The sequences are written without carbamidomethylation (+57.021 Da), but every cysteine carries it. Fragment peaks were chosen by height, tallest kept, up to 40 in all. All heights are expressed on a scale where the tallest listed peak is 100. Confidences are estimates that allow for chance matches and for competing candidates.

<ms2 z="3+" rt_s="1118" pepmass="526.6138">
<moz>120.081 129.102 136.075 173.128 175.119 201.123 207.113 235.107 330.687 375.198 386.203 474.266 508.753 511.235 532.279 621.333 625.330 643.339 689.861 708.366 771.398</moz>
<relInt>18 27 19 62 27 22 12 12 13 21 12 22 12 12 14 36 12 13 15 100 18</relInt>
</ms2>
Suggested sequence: SLKEGQQVSFVAER - 0.99
Monoisotopic mass: 1576.8209 Da | Error: -0.9 ppm | Bonds covered: 9 of 13 | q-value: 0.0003 | Neutral mass: 1576.820 Da | Order taken from the database: S1-L2, K3-G5, A12-E13
Peak labels: 175.119 -> y1, 375.198 -> y3, 474.266 -> y4, 621.333 -> y5, 708.366 -> y6, 532.279 -> y9 2+, 201.123 -> b2, 643.339 -> b6, 771.398 -> b7, 386.203 -> b7 2+, 625.330 -> b6-H2O, 173.128 -> a2, 207.113 -> int(SF-CO), 235.107 -> int(SF), 120.081 -> immonium F

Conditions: Digest: trypsin. The instrument was Orbitrap Astral.